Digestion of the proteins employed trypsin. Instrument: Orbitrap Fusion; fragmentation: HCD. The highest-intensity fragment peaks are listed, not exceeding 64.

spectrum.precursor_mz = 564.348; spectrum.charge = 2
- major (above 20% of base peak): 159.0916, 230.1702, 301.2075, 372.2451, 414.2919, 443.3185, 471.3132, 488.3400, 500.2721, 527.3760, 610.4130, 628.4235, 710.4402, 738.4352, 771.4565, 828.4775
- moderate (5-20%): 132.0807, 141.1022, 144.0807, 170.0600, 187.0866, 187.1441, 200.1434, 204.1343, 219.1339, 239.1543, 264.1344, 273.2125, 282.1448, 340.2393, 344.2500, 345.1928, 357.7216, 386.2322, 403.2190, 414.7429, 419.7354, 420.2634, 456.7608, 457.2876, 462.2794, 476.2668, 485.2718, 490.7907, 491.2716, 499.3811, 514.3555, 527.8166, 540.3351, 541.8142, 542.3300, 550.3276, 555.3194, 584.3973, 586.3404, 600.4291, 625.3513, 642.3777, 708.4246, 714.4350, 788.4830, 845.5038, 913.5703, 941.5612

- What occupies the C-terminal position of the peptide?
  That is leucine or isoleucine (L/I).

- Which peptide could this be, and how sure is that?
    [TMT6plex]-ALLTPPSSL 98%

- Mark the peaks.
  628.4235: b4; 527.3760: b3; 301.2075: b1; 414.2919: b2; 610.4130: b4-H2O; 230.1702: tag ion; 500.2721: y5; 273.2125: a1; 403.2190: y4; 600.4291: a4; 219.1339: y2; 264.1344: internal PPS-H2O; 499.3811: a3; 282.1448: internal PPS

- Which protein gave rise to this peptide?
  Brevican core protein (Bcan, P55068), residues 875 to 883.

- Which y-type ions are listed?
  y2, y4 and y5.